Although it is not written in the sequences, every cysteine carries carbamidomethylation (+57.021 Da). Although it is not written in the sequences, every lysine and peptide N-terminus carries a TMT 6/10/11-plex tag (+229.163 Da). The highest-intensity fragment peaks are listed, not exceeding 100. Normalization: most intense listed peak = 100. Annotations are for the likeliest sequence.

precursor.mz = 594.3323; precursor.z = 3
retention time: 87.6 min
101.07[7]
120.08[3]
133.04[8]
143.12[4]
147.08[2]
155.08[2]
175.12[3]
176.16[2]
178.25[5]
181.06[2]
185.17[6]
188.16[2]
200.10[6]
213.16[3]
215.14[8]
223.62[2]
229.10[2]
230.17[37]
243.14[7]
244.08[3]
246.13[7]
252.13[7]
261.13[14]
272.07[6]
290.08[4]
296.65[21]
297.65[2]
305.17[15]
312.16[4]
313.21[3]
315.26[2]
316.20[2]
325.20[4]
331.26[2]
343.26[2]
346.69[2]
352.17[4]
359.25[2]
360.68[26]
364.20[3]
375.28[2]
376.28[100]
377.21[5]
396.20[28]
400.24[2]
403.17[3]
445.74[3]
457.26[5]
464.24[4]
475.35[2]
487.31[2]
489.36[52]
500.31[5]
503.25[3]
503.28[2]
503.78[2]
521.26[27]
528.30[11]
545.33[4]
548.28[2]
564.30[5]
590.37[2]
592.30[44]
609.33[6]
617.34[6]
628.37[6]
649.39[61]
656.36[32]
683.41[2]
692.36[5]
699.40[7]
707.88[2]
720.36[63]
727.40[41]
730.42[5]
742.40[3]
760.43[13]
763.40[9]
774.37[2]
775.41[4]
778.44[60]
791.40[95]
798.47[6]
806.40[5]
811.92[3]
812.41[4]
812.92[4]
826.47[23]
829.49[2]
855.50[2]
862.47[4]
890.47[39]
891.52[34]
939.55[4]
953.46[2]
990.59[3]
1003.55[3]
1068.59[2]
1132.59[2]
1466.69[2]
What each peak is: immonium Q at 101.07, immonium C(cam) at 133.04, VI-CO internal at 185.17, AQ internal at 200.10, VI internal at 213.16, IE-CO internal at 215.14, intact tag at 230.17, IE internal at 243.14, EC-H2O internal at 272.07, EC internal at 290.08, y3^2 at 325.20, y1-NH3 at 359.25, y1 at 376.28, b1 at 377.21, b2-CH4SO at 400.24, IEC internal at 403.17, b3-CH4SO at 457.26, b2 at 464.24, y2 at 489.36, b3-H2O at 503.25, b3 at 521.26, b4-CH4SO at 528.30, a4 at 564.30, b4 at 592.30, y3 at 649.39, b5-CH4SO at 656.36, a5 at 692.36, b5 at 720.36, b6-CH4SO at 727.40, y4-H2O at 760.43, a6 at 763.40, b6-NH3 at 774.37, y4 at 778.44, b6 at 791.40, b7-CH4SO at 826.47, a7 at 862.47, b7 at 890.47, y5 at 891.52, b8-CH4SO at 939.55, y6 at 990.59, b8 at 1003.55, b9-CH4SO at 1068.59, b9 at 1132.59
First choice: M[Oxidation]SGAQAVIECLK
Confidence in the match: high
Mods: oxidation on M1
Elemental formula: C70[13C]8H135N17[15N]2O23S2
Share of listed intensity explained: 76%
Bond coverage: 11 of 11
Protein match: Acetolactate synthase (Dhaf_3617, B8FQU7)
Order not shown by the fragments: none

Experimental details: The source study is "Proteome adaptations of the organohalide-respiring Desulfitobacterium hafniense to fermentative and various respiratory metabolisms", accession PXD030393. Sample: Desulfitobacterium hafniense DCB-2. Conditions of this sample: strain: DCB-2; material: cells; extract: OFF-Gel peptide fraction; fraction: 07. enzyme=trypsin. Recorded with HCD fragmentation (instrument: Orbitrap Fusion Lumos).